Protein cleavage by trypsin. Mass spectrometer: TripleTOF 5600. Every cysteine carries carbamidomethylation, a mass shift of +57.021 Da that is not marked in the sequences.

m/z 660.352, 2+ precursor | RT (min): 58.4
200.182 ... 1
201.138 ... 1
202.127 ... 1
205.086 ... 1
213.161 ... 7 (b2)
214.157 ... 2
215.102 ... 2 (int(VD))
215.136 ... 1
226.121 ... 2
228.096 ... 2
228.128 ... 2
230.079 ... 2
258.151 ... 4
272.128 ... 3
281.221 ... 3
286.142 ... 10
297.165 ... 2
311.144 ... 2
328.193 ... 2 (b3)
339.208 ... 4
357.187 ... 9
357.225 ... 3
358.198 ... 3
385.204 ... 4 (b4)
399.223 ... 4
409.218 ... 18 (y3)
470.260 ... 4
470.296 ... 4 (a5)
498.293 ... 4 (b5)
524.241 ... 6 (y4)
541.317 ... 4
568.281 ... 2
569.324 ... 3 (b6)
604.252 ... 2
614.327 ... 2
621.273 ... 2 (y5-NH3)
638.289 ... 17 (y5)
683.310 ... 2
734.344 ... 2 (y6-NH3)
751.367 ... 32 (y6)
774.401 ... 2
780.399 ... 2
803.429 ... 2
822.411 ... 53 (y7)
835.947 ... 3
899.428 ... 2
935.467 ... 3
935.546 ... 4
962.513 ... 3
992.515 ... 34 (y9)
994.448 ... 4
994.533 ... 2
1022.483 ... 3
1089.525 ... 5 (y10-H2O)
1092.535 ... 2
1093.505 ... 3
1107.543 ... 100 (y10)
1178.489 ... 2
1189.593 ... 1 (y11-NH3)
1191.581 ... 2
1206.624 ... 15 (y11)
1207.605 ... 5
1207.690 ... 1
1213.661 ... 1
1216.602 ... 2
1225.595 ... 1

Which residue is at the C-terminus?
That is arginine (R).

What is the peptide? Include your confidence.
IVDGLAINDFSR (confidence 0.99)

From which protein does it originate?
Malate dehydrogenase, cytoplasmic (A0A8C7LP27), residues 386 to 397; it is shared, with other genes numbering 5.

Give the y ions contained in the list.
y3, y4, y5, y6, y7, y9, y10 and y11.

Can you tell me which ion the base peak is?
m/z 1107.543 is due to y10, that is, the last 10 residues (DGLAINDFSR), charge 1+.